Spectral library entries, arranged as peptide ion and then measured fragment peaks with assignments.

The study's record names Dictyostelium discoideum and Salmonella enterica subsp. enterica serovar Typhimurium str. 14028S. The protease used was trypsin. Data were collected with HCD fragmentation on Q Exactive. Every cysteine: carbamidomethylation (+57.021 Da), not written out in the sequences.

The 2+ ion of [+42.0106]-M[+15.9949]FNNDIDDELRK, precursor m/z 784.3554
120.081 328 immonium F
129.102 57 y1-H2O
136.075 62
147.112 70 y1
148.043 57
162.057 66 a1
175.119 66
190.053 999 b1
234.122 57 int. FN-CO
262.117 177 int. FN
303.213 82 y2
359.136 47
416.296 106 y3
457.137 44
474.160 111
491.188 131 int. FNND
545.339 162 y4
559.273 79 y9 2+
607.785 44 y10-NH3 2+
616.304 105
660.367 220 y5
680.239 52 b5
681.319 132 y11-NH3 2+
689.830 246 y11 2+
743.844 139
752.355 308 precursor-CH4SO 2+
757.387 47 y6-H2O
760.386 43
767.443 55
775.391 312 y6
888.474 269 y7
949.447 56
985.495 42 y8-H2O
1003.502 207 y8
1100.537 64
1117.543 230 y9
1214.565 122 y10-NH3
1231.588 175 y10
1361.623 97 y11-NH3
1378.653 183 y11
Confidence: 99%

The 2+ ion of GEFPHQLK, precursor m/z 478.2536
102.055 55 immonium E
110.071 70 immonium H
119.049 248
120.081 999 immonium F
129.102 167 y1-H2O
130.086 90 y1-NH3
136.076 99
141.065 166
143.118 31
147.112 147 y1
159.076 257 a2
175.119 47
178.053 44
187.071 320 b2
210.025 43
235.119 170 int. PH
244.129 37
245.127 21 int. FP
260.196 31 y2
263.161 130 y4 2+
266.124 77 int. HQ
283.116 46
311.686 283 y5 2+
334.139 33 b3
336.177 70
355.047 49
363.177 105 int. PHQ
370.245 67 y3-H2O
371.229 92 y3-NH3
385.220 127 y6 2+
388.255 94 y3
407.202 63
476.259 84 int. PHQL
525.314 176 y4
604.348 36
622.366 535 y5
671.346 31
683.289 37
769.438 99 y6
770.429 43
Confidence: 99%

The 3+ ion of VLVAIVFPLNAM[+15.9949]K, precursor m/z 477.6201
119.049 186
120.080 999 immonium F
123.117 44
129.102 74 y1-H2O
134.993 159
136.075 191
143.117 52
147.112 52 y1
166.965 61
181.097 54
183.148 85
185.164 202 a2
202.106 57
210.024 56
212.724 40
213.159 170 b2
223.504 41
245.095 96
284.196 199 int. LVA
312.228 137 b3
325.185 46 int. PLN
342.099 41
345.184 192 y6 2+
358.179 55
365.183 48 y3
369.223 85
383.265 275 b4
397.278 74 int. LVAI
415.226 66 y4-CH4SO
431.411 44
459.200 73
479.225 77 y4
496.346 143 b5
592.311 67 y5
595.395 58
625.361 174 y6-CH4SO
639.647 44
689.364 237 y6
690.358 60
708.476 79
Confidence: 99%